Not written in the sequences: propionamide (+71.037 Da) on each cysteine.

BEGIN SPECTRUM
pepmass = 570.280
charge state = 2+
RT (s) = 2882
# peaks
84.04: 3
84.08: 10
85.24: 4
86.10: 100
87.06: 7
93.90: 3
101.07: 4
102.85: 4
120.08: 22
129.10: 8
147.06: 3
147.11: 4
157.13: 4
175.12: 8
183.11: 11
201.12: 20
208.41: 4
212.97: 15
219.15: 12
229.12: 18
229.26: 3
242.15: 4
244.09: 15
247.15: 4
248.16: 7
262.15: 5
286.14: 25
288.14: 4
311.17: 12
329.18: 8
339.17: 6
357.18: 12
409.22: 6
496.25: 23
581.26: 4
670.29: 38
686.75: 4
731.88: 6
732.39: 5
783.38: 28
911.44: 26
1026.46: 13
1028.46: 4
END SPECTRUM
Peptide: LDGALCSFSR, probability 0.99
Elemental formula: C48H78N14O16S | Backbone bonds with an ion: 9 of 9 | Source protein: Uridine phosphorylase (UPP2, A0AAF6DLQ4) | Species: Bos taurus | Observed mass: 1138.545 Da | Stretches of unproven order: none
Labelled peaks: {"y1": 175.12, "y2": 262.15, "y3": 409.22, "y4": 496.25, "y5": 670.29, "y6": 783.38, "y8": 911.44, "y9": 1026.46, "b2": 229.12, "b3": 286.14, "b4": 357.18, "b4-H2O": 339.17, "a2": 201.12, "a4": 329.18, "GAL internal": 242.15, "DGA internal": 244.09, "LC internal": 288.14, "L/I immonium": 86.10, "F immonium": 120.08}

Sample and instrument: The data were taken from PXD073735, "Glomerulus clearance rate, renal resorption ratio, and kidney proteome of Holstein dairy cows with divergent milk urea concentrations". This sample is of Bos taurus origin. The sample: strain: German Holstein; material: kidney cortex and medulla; medium: total mixed ration, 15% crude protein. The proteins underwent trypsin digestion. Instrument: Q Exactive HF.